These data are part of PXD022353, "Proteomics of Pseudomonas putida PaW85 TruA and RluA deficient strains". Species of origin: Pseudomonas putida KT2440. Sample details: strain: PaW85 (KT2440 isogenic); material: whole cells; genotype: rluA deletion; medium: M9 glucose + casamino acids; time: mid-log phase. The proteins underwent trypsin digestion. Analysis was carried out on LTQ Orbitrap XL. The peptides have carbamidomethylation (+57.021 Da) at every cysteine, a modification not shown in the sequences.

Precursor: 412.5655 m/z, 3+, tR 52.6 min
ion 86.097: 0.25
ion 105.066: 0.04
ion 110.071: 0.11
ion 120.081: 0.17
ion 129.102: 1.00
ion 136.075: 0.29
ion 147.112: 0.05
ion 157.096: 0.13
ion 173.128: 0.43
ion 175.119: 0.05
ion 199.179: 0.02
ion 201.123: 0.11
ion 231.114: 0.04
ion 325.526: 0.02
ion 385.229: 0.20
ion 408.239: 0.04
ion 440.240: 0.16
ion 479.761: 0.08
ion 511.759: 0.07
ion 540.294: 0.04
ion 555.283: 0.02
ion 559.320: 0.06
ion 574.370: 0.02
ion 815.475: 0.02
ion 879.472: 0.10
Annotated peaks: {"imm. L/I": 86.10, "a2": 129.10, "y1": 147.11, "b2": 157.10, "internal-VT-CO": 173.13, "internal-VT": 201.12, "y8-CH4SO 2+": 408.24, "y8 2+": 440.24, "y10 2+": 540.29, "y5": 574.37, "y8-CH4SO": 815.48, "y8": 879.47}
First choice: GVTVSAM[Oxidation]TGLRK (90%)
Modifications: oxidation on M7; Formula: C51H94N16O17S; Calculated monoisotopic mass: 1234.6704 Da; Share of listed intensity explained: 67%; Backbone bonds with an ion: 4 of 11; From protein: Large ribosomal subunit protein uL10 (rplJ, Q88QP3); Protein positions: 32-43; Organism: Pseudomonas putida; Order taken from the database: G1-V2, T3-V4, S5-M7, T8-R11